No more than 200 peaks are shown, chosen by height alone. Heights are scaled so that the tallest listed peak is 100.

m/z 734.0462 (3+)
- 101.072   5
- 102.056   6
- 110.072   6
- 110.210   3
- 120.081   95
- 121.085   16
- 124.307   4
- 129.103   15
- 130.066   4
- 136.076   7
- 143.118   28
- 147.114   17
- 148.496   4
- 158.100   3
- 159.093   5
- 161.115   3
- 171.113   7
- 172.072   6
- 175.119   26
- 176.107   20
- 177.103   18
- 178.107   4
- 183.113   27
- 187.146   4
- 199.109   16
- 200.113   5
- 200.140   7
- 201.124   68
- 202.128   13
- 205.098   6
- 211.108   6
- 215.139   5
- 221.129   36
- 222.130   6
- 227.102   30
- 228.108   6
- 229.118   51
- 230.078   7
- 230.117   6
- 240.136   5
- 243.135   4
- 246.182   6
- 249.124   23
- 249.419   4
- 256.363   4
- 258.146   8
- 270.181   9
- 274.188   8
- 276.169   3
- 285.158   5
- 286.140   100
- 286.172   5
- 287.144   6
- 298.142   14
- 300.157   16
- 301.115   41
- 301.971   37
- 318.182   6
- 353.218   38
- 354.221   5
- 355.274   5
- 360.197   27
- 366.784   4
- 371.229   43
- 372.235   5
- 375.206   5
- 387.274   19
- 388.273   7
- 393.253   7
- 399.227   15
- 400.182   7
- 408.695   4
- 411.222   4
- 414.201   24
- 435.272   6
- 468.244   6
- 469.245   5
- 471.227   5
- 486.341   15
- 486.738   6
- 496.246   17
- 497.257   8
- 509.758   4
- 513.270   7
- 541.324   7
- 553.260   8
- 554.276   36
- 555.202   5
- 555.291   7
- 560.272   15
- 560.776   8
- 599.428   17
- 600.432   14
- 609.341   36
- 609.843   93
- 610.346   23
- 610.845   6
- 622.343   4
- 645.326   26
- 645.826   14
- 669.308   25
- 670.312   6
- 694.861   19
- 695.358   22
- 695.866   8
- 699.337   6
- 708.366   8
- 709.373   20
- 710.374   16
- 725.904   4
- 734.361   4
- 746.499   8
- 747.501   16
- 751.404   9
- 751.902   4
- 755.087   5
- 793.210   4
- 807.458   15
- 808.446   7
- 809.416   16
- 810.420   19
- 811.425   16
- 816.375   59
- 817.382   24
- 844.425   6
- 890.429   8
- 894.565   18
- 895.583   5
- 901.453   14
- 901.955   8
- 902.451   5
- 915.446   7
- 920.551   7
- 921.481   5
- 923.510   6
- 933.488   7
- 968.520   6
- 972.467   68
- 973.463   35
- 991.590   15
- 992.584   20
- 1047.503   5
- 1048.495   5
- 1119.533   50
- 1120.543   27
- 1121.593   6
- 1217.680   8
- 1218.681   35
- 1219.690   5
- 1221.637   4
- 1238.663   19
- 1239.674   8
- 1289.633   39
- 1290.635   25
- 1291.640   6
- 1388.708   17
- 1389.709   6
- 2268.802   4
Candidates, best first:
  IDGINGEIVGLFGVFDGHGGAR (near certain)
Modifications: none | Chemical formula: C98H150N28O30 | Monoisotopic mass: 2199.1073 Da | Mass error: +4.3 ppm | Share of listed intensity explained: 56% | Bonds covered: 17 of 21 | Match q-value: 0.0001 | Neutral mass: 2199.117 Da | Order not shown by the fragments: I1-D2, G6-E7, G19-A21
Fragment ions: 286.140 b3+, 120.081 immonium F, 201.124 a2+, 972.467 y10+, 816.375 y8+, 229.118 b2+, 1119.533 y11+, 371.229 a4+, 301.115 internal NGE, 1289.633 y13+, 554.276 y6+, 973.463 y10+ 13C, 143.118 internal GI-CO, 360.197 y4+, 1120.543 y11+ 13C, 645.326 y13++, 175.119 y1+, 669.308 y7+, 1290.635 y13+ 13C, 414.201 internal INGE, 817.382 y8+ 13C, 695.358 y14++ 13C, 694.861 y14++, 177.103 internal FG-CO, 496.246 b5-NH3+, 1388.708 y14+, 300.157 internal GEI, 121.085 immonium F 13C, 399.227 b4+, 560.272 y11++, 645.826 y13++ 13C, 901.453 y18++, 202.128 a2+ 13C, 751.404 y15++, 270.181 internal IVG, 553.260 b6-NH3+, 695.866 y14++ 13C2, 497.257 y5+, 560.776 y11++ 13C, 258.146 a3+, 901.955 y18++ 13C, 915.446 y9+, 513.270 b5+, 171.113 internal GI, 400.182 y8-NH3++, 699.337 b7+, 1389.709 y14+ 13C, 486.738 y10++, 844.425 y17++, 287.144 b3+ 13C, 102.056 immonium E, 670.312 y7+ 13C, 968.520 b10+, 205.098 internal FG, 318.182 internal GLF, 172.072 internal NG, 110.072 immonium H, 1291.640 y13+ 13C2, 211.108 b2-H2O+, 215.139 internal EI-CO, 372.235 a4+ 13C, 375.206 internal GLFG, 902.451 y18++ 13C2, 285.158 internal GIN, 178.107 internal FG-CO 13C, 751.902 y15++ 13C, 408.695 y8++, 243.135 internal EI

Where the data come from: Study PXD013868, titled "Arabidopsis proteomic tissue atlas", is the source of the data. The sample derives from Arabidopsis thaliana. Sample details: strain: Columbia-0; genotype: wild type. Proteins were subjected to digestion with trypsin. Fragment spectra were generated by HCD and measured on Q Exactive HF.